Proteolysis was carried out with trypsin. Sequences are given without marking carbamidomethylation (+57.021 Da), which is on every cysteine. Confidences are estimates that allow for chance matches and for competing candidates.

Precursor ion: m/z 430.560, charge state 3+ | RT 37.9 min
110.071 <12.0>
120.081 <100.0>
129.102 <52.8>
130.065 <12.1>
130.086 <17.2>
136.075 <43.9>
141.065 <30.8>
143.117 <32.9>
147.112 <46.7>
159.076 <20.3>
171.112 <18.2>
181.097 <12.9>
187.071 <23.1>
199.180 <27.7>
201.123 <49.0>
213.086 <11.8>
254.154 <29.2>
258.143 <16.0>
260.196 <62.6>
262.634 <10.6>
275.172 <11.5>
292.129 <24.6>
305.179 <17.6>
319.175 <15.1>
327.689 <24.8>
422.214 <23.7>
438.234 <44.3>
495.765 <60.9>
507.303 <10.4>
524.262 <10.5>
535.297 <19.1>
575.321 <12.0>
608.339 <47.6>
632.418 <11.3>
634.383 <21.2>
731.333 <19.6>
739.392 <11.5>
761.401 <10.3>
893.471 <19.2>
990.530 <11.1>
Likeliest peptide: ADLPDQFKDLK
Match confidence: very likely, 90%
Other candidates: -
PTMs: none; Molecular formula: C58H92N14O19; Explained intensity: 45%; Bond coverage: 5 of 10; Precursor neutral mass: 1288.658 Da; Termini: one end was not made by the enzyme
Fragment assignments: 120.081 immonium F, 129.102 y1-H2O+, 130.086 y1-NH3+, 147.112 y1+, 159.076 a2+, 187.071 b2+, 260.196 y2+, 438.234 y7-H2O++, 495.765 y8++, 731.333 int. PDQFKD, 893.471 y7+, 990.530 y8+